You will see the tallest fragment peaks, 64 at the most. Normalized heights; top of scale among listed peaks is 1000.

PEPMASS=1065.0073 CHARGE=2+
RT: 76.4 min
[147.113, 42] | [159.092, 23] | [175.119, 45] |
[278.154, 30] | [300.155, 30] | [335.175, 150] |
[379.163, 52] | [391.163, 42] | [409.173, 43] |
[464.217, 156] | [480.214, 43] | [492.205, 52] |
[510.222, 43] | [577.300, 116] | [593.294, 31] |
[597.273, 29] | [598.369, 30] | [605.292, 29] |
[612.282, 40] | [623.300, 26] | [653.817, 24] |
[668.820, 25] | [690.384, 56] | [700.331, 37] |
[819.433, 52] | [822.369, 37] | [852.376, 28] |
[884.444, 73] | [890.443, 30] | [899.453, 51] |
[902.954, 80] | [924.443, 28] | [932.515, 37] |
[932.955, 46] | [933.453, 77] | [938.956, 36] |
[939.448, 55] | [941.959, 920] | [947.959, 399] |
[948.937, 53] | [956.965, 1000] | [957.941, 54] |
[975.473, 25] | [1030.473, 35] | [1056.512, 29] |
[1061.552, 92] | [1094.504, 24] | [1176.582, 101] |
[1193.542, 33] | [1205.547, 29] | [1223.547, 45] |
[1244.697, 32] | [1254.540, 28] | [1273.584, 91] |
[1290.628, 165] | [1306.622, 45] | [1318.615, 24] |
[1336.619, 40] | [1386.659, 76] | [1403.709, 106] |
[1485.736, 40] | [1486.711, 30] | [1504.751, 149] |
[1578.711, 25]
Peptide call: QEEAWVIGSVVAC(cam)PEDSPR
Certainty: 90%
Could also be: none found
Mods: carbamidomethylation on C13
Molecular formula: C91H141N25O32S
Monoisotopic mass: 2127.9895 Da
Mass error: +4.9 ppm
Matched intensity: 6%
Bond coverage: 6 of 18
Protein: Trifunctional purine biosynthetic protein adenosine-3 (Gart, Q64737)
Location: 757-775
Protein's organism: Mus musculus
Observed mass: 2128.000 Da
Order not shown by the fragments: Q1-W5, G8-V10, V11-C13, P14-P18
Marked peaks:
  159.092 immonium W
  175.119 y_1
  700.331 y_6
  1030.473 y_9
  1273.584 y_12
  1386.659 y_13
  1485.736 y_14

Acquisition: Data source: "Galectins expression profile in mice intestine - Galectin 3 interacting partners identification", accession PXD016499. The sample originates from Mus musculus. The study asks whether glycolipid- and galectin-driven (GL-Lect) endocytosis operates in mouse intestinal enterocytes. Galectins in jejunum enterocyte lysates were enriched with lactose beads and identified by MS. His-tagged galectin-3 bound to jejunum (versus PBS alone) was pulled down with Ni-NTA to identify its binding partners. Sample details: strain: C57BL/6; material: jejunum enterocytes. The digesting enzyme was trypsin. Fragmentation method: HCD.